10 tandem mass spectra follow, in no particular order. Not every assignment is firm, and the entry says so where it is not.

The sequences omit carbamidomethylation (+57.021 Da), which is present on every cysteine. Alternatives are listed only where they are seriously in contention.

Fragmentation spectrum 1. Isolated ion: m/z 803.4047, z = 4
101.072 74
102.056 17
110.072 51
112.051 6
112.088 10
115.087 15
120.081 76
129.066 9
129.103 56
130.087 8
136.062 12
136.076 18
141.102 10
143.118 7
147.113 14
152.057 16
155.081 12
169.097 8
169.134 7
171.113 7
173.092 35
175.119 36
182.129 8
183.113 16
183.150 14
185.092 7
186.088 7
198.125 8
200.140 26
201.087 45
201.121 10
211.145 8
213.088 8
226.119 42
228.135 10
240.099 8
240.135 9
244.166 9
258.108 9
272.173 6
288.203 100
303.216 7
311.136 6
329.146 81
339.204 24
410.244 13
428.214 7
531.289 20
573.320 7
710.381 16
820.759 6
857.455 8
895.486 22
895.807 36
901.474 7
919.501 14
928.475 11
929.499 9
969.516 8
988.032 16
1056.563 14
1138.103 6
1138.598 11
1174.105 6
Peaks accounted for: y1 = 175.119, y2 = 288.203, y4 = 531.289, y8 = 929.499, b2 = 201.087, b3 = 329.146, b4 = 428.214, y17-H3PO4++ = 919.501, y18-H3PO4++ = 988.032, y19-H3PO4++ = 1056.563, b3-H2O = 311.136, a2 = 173.092, internal PA-CO = 141.102, internal AV-CO = 143.118, internal PA = 169.097, internal AV = 171.113, internal LP-CO = 183.150, internal PQ-CO = 198.125, internal QV-CO = 200.140, internal LP = 211.145, internal PQ = 226.119, internal QV = 228.135, internal EQ-H2O = 240.099, internal EQ = 258.108, internal PQL = 339.204, Q immonium = 101.072, E immonium = 102.056, H immonium = 110.072, R-NH3 immonium = 112.088, F immonium = 120.081, Y immonium = 136.076
Candidate: AEQVPQLAYHHSAFLPRPAS(ph)IAVDQDLR isolated at M+1, 85%

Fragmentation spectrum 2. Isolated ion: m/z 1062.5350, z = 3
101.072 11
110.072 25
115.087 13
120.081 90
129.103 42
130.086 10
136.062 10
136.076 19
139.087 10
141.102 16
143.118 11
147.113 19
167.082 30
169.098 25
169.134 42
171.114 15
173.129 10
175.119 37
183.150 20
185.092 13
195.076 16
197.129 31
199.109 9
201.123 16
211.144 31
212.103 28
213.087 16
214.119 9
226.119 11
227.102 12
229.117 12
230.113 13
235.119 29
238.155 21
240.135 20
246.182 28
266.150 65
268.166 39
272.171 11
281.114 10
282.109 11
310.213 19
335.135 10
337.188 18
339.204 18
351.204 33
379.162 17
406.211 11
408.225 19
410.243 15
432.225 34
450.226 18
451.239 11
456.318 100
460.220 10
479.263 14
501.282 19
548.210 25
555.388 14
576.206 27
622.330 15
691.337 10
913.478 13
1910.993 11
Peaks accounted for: y1 = 147.113, y2 = 246.182, y4 = 456.318, y5 = 555.388, y17 = 1910.993, y1-H2O = 129.103, y1-NH3 = 130.086, b2-H2O = 213.087, b5-H2O = 576.206, internal AAA = 214.119, internal AAP = 240.135, internal PVA = 268.166, internal VPI = 310.213, internal PVAA = 339.204, internal NVVP = 410.243, H immonium = 110.072, F immonium = 120.081
Candidate: ETS(ph)PVAAAPVATVPHTFSPDDFVNVVPIVK isolated at M+1, 50% / ET(ph)SPVAAAPVATVPHTFSPDDFVNVVPIVK isolated at M+1, 10%

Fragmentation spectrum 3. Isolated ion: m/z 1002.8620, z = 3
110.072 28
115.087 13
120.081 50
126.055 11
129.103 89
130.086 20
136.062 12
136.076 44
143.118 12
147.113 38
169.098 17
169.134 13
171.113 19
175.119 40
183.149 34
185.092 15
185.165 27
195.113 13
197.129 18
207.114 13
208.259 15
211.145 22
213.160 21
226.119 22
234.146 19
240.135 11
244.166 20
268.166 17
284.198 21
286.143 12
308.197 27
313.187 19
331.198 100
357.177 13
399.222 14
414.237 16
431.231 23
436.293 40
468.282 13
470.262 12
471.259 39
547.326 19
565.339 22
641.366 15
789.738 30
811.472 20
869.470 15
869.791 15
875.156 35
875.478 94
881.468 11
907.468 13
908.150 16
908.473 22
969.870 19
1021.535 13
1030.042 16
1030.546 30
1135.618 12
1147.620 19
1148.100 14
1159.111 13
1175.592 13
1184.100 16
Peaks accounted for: y1 = 147.113, y2 = 234.146, y3 = 331.198, b2 = 171.113, b3 = 284.198, y1-H2O = 129.103, y1-NH3 = 130.086, y3-H2O = 313.187, y4-H3PO4 = 414.237, y5-H3PO4 = 471.259, y7-H3PO4 = 641.366, y9-H3PO4 = 811.472, y20-H3PO4++ = 1030.546, y22-H3PO4++ = 1159.111, a2 = 143.118, precursor-H3PO4+++ = 969.870, internal GLP = 268.166, internal LPP = 308.197, internal IN(deam)GL = 399.222, internal PPIK = 436.293, internal PIKE = 468.282, internal PPIKE = 565.339
Candidate: LGLPPIKEPVEPERSEPIN(deam)GLGIGT(ph)PSK isolated at M+1, 80% / LGLPPIKEPVEPERSEPINGLGIGT(ph)PSK isolated at M+2, 10%

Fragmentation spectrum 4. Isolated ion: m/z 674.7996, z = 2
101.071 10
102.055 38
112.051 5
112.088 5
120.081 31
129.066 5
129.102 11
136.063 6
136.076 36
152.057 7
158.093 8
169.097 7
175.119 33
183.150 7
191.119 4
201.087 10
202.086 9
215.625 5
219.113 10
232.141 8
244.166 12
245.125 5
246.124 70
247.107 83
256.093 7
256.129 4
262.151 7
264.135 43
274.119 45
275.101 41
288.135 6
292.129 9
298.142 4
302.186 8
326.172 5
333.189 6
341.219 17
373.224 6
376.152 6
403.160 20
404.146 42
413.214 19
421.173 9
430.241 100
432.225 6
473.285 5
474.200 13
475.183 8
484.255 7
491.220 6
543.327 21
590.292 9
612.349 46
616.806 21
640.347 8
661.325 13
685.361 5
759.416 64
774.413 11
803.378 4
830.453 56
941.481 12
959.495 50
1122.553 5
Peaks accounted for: y1 = 175.119, y2 = 262.151, y3 = 333.189, y4 = 430.241, y5 = 543.327, b2 = 292.129, b3 = 421.173, y1-NH3 = 158.093, y2-NH3 = 245.125, y4-NH3 = 413.214, y6-H3PO4 = 612.349, y7-H3PO4 = 759.416, y8-H3PO4 = 830.453, y9-H3PO4 = 959.495, y10-H3PO4 = 1122.553, b2-H2O = 274.119, b2-NH3 = 275.101, b3-H2O = 403.160, b3-NH3 = 404.146, b4-H2O = 474.200, b4-NH3 = 475.183, a1 = 101.071, a2 = 264.135, internal PA = 169.097, internal AF-CO = 191.119, internal EA = 201.087, internal AF = 219.113, internal PAS = 256.129, E immonium = 102.055, R-NH3 immonium = 112.088, F immonium = 120.081, Y immonium = 136.076
Candidate: QYEAFS(ph)LPASR, 99%

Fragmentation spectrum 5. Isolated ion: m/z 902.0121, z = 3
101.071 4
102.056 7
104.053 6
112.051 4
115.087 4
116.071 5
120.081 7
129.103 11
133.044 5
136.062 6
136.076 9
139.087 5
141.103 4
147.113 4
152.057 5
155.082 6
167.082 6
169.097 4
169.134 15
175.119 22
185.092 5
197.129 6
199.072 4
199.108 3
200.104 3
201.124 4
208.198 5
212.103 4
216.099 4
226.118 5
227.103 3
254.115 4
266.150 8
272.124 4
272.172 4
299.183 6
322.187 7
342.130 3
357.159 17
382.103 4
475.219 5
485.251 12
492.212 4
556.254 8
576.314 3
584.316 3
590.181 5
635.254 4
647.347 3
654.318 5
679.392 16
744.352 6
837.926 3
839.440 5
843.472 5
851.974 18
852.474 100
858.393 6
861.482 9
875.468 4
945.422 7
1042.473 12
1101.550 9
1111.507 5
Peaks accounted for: y1 = 175.119, y2 = 322.187, y3 = 485.251, y4 = 584.316, y5 = 744.352, y6 = 858.393, y7 = 945.422, y8 = 1042.473, b3 = 357.159, b5 = 635.254, y9-H3PO4 = 1111.507, y9-H3PO4++ = 556.254, y11-H3PO4++ = 654.318, a1 = 133.044, internal GGP = 212.103, internal PVYD = 475.219, E immonium = 102.056, M immonium = 104.053, F immonium = 120.081, Y immonium = 136.076
Candidate: CPVYDMCEEGGPVS(ph)PSNCVYFR isolated at M+1, 90%

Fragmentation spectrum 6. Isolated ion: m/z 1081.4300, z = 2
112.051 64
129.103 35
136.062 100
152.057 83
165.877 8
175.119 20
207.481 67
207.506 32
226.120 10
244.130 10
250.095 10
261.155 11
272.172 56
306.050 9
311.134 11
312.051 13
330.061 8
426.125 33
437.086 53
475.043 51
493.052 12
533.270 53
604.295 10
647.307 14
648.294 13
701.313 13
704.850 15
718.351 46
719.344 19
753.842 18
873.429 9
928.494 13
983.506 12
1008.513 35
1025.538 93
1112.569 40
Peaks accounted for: y2 = 261.155, y5 = 533.270, y6 = 647.307, y7 = 718.351, y9 = 928.494, y10 = 1025.538, y11 = 1112.569, y1-H2O = 129.103, y2-NH3 = 244.130, y7-NH3 = 701.313, y10-NH3 = 1008.513
Candidate: DGSDS(ph)PSGS(ph)VSPPIANGTNNK isolated at M+1, 35% / DGSDS(ph)PS(ph)GSVSPPIANGTNNK isolated at M+1, 30% / DGS(ph)DS(ph)PSGSVSPPIANGTNNK isolated at M+1, 15%

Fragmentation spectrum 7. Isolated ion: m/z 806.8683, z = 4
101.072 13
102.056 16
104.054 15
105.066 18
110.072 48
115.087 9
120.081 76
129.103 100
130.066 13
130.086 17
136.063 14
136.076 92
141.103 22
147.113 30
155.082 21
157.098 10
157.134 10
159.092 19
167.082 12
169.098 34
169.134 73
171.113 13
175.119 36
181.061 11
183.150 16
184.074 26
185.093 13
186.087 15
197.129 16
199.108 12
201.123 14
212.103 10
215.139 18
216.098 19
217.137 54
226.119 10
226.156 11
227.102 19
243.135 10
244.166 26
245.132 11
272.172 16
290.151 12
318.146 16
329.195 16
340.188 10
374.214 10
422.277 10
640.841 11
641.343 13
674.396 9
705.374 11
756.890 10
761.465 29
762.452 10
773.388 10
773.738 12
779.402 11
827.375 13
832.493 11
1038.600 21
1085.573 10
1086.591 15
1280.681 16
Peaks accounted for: y1 = 147.113, y3 = 422.277, y7 = 832.493, y11 = 1280.681, y11++ = 640.841, b2 = 245.132, y1-H2O = 129.103, y1-NH3 = 130.086, a2 = 217.137, internal PGY = 318.146, internal PEI = 340.188, Q immonium = 101.072, E immonium = 102.056, M immonium = 104.054, H immonium = 110.072, F immonium = 120.081, Y immonium = 136.076, y11++ iso1 = 641.343
Candidate: IMDEEQFHVLTTTCGT(ph)PGYMAPEIFKK isolated at M+1, 25% / IMDEEQFHVLT(ph)TTCGTPGYMAPEIFKK isolated at M+1, 15% / IMDEEQFHVLTT(ph)TCGTPGYMAPEIFKK isolated at M+1, 10% / IMDEEQFHVLTTT(ph)CGTPGYMAPEIFKK isolated at M+1, 5%

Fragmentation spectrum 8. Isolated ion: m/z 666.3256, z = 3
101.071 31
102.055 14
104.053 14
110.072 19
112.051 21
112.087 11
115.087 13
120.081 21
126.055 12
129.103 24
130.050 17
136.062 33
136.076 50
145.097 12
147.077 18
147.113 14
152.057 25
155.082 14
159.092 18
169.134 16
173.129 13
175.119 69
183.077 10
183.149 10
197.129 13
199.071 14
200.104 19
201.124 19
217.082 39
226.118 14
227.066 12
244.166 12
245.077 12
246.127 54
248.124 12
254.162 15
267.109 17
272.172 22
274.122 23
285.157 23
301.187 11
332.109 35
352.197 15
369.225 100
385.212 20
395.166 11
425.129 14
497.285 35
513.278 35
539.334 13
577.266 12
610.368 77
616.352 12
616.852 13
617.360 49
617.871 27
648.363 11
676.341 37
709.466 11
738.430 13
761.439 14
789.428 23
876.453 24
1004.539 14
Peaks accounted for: y1 = 175.119, y2 = 272.172, y3 = 369.225, y4 = 497.285, y5 = 610.368, y6 = 738.430, b4 = 513.278, b5 = 676.341, b6 = 789.428, b7 = 876.453, y2-H2O = 254.162, y3-NH3 = 352.197, Q immonium = 101.071, R-NH3 immonium = 112.087, Y immonium = 136.076
Candidate: RIDQYLSS(ph)SQQIQPPR isolated at M+1, 50% / RIDQYLSSS(ph)QQIQPPR isolated at M+1, 35% / RIDQYLS(ph)SSQQIQPPR isolated at M+1, 10%

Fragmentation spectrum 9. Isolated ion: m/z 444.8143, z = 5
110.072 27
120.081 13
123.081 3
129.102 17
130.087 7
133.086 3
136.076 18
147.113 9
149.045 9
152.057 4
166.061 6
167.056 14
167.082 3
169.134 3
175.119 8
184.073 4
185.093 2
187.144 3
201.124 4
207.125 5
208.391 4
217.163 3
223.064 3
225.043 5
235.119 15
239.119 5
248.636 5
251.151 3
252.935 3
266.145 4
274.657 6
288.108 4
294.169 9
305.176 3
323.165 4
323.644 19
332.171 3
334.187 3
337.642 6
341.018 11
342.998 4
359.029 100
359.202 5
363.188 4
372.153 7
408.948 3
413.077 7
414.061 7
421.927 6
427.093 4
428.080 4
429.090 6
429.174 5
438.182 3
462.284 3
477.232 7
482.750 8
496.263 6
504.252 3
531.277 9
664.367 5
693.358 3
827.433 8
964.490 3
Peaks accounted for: y1 = 147.113, y5 = 664.367, y6 = 827.433, y7 = 964.490, y7++ = 482.750, y8++ = 531.277, b2 = 294.169, b4++ = 288.108, b5++ = 337.642, b7++ = 438.182, y1-H2O = 129.102, y1-NH3 = 130.087, b3-H3PO4 = 363.188, b4-H3PO4 = 477.232, b4-H3PO4++ = 239.119, b6-H3PO4++ = 332.171, b6-H2O++ = 372.153, b7-H2O++ = 429.174, internal VPH = 334.187, H immonium = 110.072, F immonium = 120.081, Y immonium = 136.076
Candidate: RHS(ph)NVSNPSVPHYLEQFK isolated at M+1, 98%

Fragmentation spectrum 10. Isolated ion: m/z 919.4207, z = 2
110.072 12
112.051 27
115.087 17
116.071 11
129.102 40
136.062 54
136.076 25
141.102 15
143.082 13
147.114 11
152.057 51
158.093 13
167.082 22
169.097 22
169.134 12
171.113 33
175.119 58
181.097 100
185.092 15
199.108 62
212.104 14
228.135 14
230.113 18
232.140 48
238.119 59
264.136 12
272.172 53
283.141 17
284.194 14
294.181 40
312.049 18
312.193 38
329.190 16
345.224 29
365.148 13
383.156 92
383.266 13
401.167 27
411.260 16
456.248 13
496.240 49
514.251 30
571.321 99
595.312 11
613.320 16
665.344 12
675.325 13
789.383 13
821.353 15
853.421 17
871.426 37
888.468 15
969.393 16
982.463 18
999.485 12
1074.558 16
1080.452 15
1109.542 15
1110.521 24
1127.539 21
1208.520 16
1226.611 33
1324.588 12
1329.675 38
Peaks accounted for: y1 = 175.119, y2 = 232.140, y3 = 345.224, y5 = 571.321, y12 = 1324.588, b4 = 401.167, b5 = 514.251, b6 = 613.320, y1-NH3 = 158.093, y9-H3PO4 = 871.426, y10-H3PO4 = 999.485, y11-H3PO4 = 1127.539, y12-H3PO4 = 1226.611, b4-H2O = 383.156, b5-H2O = 496.240, b6-H2O = 595.312, internal PTI-H2O = 294.181, internal PTI = 312.193, internal PTIV = 411.260
Candidate: SDPTIVQQGSSS(ph)PELGR, 65% / SDPTIVQQGSS(ph)SPELGR, 15% / SDPTIVQQGS(ph)SSPELGR, 15%

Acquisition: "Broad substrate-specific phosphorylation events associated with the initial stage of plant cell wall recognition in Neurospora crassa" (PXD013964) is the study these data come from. The sample comes from Neurospora crassa. Enzyme used for proteolysis: trypsin. Instrument used: Q Exactive.